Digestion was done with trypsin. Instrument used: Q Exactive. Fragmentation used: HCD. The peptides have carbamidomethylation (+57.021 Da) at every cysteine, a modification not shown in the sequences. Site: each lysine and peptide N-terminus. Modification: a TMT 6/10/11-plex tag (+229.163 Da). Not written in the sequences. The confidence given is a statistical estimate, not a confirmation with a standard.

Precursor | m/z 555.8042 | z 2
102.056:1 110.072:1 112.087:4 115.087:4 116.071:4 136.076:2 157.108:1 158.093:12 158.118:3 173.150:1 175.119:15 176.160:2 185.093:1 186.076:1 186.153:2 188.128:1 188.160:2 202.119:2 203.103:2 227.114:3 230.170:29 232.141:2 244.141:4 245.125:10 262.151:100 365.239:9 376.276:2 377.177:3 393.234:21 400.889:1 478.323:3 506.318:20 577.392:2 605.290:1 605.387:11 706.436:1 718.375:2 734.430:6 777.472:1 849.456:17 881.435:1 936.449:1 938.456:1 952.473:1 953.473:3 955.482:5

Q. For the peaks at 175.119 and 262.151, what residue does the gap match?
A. Peak-to-peak difference 87.032; matches serine (S), residue mass 87.032.

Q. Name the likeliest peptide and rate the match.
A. YLVEDSR [99%]

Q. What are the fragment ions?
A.
- imm(E), 102.056
- imm(R-NH3), 112.087
- imm(Y), 136.076
- y(1)-H2O, 157.108
- y(1)-NH3, 158.093
- y(1), 175.119
- cleaved tag, 230.170
- y(2)-H2O, 244.141
- y(2)-NH3, 245.125
- y(2), 262.151
- a(1), 365.239
- y(3), 377.177
- b(1), 393.234
- a(2), 478.323
- b(2), 506.318
- a(3), 577.392
- y(5), 605.290
- b(3), 605.387
- a(4), 706.436
- y(6), 718.375
- b(4), 734.430
- b(5), 849.456

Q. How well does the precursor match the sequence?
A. m/z (calc) = 555.8033; error = +1.7 ppm.

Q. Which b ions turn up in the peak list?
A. b1, b2, b3, b4 and b5.